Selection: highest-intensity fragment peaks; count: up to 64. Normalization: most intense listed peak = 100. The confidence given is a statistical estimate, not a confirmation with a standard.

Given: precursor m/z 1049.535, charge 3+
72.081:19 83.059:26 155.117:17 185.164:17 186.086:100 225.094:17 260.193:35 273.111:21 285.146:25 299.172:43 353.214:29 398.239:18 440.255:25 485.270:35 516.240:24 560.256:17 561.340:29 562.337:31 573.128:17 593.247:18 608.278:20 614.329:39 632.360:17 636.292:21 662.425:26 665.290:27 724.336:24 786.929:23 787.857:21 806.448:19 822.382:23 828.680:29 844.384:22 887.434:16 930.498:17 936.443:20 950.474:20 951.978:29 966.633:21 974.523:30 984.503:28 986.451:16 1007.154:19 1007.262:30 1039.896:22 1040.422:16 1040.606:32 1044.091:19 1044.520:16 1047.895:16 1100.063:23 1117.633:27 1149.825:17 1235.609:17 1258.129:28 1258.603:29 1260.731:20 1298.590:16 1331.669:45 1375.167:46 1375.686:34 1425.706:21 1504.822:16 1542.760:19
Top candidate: GQIVSFGEMLIDFVPTVSGVSLAEAPGFLK + a potassium ion in place of a proton (+37.956 Da) (site open) - 40%
Observed mass: 3145.583 Da
Fragment assignments:
72.081: immonium V
186.086: b2
260.193: y2
299.172: b3
398.239: b4
485.270: b5
561.340: y5
614.329: b6-18
786.929: y16^2+
1044.520: b10-18
1258.129: y24^2+
1331.669: y25^2+
1375.167: y26^2+

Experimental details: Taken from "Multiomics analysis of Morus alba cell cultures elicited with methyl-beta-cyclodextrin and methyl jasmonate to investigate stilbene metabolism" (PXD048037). Sample: Morus alba. Sample conditions: material: suspension culture cells; extract: total protein, phenol extraction, tryptic digest. Protease used: trypsin. Peptides were fragmented with CID and the spectra were recorded on 6550 iFunnel Q-TOF LC/MS.